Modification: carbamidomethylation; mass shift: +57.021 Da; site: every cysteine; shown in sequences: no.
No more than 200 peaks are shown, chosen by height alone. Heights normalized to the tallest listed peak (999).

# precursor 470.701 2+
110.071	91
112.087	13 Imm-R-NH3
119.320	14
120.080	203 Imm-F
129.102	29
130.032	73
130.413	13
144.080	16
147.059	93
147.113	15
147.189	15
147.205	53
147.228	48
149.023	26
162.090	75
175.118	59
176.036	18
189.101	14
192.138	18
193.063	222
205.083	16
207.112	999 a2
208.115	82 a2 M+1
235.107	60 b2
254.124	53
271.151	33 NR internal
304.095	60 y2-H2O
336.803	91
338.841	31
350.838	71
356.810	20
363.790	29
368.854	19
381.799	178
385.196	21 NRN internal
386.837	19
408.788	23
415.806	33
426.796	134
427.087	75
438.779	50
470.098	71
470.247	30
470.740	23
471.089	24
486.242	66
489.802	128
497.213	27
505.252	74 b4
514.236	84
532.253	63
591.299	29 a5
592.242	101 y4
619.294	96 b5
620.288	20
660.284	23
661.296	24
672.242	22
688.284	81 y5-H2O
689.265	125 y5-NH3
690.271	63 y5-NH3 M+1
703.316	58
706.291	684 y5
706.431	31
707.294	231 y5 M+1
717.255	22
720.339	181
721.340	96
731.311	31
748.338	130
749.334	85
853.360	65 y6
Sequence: SFNRNE(me)C 90%
Modifications: methylation on E6 | Intensity explained: 50% | Cleavages seen: 5 of 6 | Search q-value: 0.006 | Measured neutral mass: 939.387 Da

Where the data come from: Proteolysis was carried out with trypsin. Instrument: Orbitrap Fusion Lumos; fragmentation: HCD.